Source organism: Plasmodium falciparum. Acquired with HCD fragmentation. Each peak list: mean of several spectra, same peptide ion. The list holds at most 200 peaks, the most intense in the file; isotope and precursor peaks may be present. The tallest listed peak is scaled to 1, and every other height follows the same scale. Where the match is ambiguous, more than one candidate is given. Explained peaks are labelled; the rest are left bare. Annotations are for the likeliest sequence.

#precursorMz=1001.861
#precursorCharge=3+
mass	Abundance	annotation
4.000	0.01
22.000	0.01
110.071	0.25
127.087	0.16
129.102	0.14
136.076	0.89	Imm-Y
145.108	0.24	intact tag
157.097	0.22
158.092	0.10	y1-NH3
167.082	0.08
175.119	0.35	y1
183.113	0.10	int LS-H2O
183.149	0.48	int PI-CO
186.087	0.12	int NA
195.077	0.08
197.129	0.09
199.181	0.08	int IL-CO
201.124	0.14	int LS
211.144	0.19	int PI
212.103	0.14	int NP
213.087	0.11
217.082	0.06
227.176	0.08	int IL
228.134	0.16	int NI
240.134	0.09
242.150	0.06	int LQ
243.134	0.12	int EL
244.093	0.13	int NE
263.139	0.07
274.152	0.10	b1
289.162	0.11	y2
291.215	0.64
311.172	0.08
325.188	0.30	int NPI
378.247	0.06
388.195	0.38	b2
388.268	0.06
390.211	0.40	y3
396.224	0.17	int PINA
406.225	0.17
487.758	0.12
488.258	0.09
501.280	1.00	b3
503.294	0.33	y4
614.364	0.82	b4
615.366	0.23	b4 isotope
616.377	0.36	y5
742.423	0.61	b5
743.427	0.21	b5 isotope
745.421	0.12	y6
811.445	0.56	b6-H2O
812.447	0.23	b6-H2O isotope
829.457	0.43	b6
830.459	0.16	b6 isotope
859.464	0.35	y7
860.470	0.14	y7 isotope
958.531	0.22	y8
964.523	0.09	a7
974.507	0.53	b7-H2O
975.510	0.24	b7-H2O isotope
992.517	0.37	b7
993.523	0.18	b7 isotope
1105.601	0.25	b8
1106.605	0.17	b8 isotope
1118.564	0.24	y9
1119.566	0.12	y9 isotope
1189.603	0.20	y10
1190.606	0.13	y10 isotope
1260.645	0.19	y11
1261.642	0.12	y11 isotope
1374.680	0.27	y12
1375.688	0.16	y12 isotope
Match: (itraq4)-ENILQSYILSNPINAAC(cam)VNELLTNR (prob. 99%)
Stretches of unproven order: L9-I13